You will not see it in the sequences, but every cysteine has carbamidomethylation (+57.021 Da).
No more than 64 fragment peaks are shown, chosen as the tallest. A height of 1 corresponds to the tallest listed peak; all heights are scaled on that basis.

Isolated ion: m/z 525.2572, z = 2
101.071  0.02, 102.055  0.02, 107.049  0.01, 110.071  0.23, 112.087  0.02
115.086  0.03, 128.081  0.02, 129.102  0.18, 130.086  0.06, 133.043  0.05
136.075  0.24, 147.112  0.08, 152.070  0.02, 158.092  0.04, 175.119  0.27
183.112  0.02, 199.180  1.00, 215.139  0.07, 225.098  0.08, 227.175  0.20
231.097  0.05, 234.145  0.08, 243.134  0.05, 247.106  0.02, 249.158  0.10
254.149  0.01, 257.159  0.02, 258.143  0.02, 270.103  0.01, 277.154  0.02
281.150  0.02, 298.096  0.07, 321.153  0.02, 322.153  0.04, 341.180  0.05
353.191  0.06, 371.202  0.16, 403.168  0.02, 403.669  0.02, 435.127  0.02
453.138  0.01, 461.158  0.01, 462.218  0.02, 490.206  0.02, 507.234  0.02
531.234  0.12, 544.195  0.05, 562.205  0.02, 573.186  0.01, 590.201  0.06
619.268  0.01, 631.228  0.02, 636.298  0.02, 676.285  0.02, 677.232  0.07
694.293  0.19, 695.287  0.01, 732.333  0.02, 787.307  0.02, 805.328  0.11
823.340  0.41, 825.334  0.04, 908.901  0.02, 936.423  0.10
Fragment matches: y1 +K at 147.112, y2 +S at 234.145, y3 +H at 371.202, y4 +C at 531.234, y5 +Y at 694.293, y6 +Q[+0.9840] at 823.340, y7 +I at 936.423, b2 +LI at 227.175, y1-H2O at 129.102, y1-NH3 at 130.086, y3-H2O at 353.191, y5-H2O at 676.285, y6-H2O at 805.328, y6-H2O^2 at 403.168, a2 at 199.180, internal-IQ[+0.9840]-CO at 215.139, internal-HS at 225.098, internal-IQ[+0.9840] at 243.134, internal-CH-CO at 270.103, internal-CH at 298.096, internal-YCH at 461.158, internal-Q[+0.9840]YCH at 590.201, H immonium at 110.071, C(cam) immonium at 133.043, Y immonium at 136.075
Sequence: LIQ[+0.9840]YCHSK
Reliability: 99%
Modified residues: deamidation on Q3
Chemical formula: C46H72N12O14S
Matched intensity: 74%
Bonds covered: 7 of 7
Observed mass: 1048.500 Da
Stretches of unproven order: none

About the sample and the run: The sample comes from Homo sapiens. Conditions of this sample: run type: fraction series; strain: MHCC97H; material: cells; health: hepatocellular carcinoma; method: Q Exactive, data-dependent LC-MS/MS. Method used for fragmentation: HCD.